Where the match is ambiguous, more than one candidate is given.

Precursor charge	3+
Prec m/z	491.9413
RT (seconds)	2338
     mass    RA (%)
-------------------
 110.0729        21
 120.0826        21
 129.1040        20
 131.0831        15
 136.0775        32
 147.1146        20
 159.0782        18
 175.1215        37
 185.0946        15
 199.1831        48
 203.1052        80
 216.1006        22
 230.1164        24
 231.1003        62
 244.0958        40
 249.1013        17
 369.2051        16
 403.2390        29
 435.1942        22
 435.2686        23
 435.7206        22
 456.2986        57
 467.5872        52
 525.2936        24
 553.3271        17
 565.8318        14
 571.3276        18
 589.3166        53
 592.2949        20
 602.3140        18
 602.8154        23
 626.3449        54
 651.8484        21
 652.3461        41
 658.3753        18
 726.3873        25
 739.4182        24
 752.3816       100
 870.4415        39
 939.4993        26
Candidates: {"GTGQLDLHVLHQR": "probable"}
Modified residues: none
Elemental formula: C63H104N22O19
Error: +11.7 ppm
Precursor neutral mass: 1472.802 Da
Stretches of unproven order: G1-T2, L5-V9, L10-Q12
Peak annotations: 110.0729 imm H; 131.0831 a2; 159.0782 b2; 175.1215 y1; 216.1006 b3; 553.3271 y4; 565.8318 y9++; 658.3753 y11++

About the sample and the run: Experimental condition: material: bacterial cells; medium: meat simulation medium; time: exponential growth phase. Protein digestion was performed with trypsin. Fragmentation: HCD; instrument: Q Exactive HF-X.